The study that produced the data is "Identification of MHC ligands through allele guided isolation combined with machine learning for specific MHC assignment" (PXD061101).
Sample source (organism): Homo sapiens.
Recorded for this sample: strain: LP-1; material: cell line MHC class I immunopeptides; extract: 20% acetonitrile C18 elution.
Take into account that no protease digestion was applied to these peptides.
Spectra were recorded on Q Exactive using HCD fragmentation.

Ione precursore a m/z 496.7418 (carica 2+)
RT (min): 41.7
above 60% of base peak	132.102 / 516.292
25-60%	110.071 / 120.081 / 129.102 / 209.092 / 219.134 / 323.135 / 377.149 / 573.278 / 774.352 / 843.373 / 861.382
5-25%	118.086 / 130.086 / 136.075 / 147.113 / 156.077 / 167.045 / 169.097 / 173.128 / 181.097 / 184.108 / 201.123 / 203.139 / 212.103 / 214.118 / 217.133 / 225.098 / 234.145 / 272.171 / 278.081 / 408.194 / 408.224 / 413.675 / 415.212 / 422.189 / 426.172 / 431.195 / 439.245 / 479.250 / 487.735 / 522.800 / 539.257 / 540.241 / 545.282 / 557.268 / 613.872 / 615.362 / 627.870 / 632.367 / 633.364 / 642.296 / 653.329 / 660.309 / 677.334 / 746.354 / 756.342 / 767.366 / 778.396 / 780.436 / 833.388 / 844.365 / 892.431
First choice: [Gln->pyro-Glu]-QPNLHSNSL
Reliability: very strong, 99%
Elemental formula: C42H65N13O15 | Precursor error: -3.3 ppm | Intensity explained: 55% | Cleavages seen: 7 of 8 | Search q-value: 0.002 | Source protein: Ubiquitin carboxyl-terminal hydrolase 42 (USP42, Q9H9J4) | Residues: 538-546
Interpreted peaks:
* 132.102 = y1
* 323.135 = b3
* 110.071 = H immonium
* 573.278 = b5
* 774.352 = b7
* 209.092 = b2
* 219.134 = y2
* 861.382 = b8
* 843.373 = b8-H2O
* 181.097 = a2
* 660.309 = b6
* 431.195 = b8++
* 756.342 = b7-H2O
* 545.282 = a5
* 201.123 = y2-H2O
* 540.241 = y5-NH3
* 833.388 = a8
* 225.098 = HS internal
* 844.365 = b8-NH3
* 746.354 = a7
* 184.108 = PN-CO internal
* 422.189 = b8-H2O++
* 653.329 = y6-NH3
* 426.172 = HSNS internal
* 487.735 = p-H2O++
* 767.366 = y7-NH3
* 642.296 = b6-H2O
* 557.268 = y5
* 212.103 = PN internal
* 539.257 = y5-H2O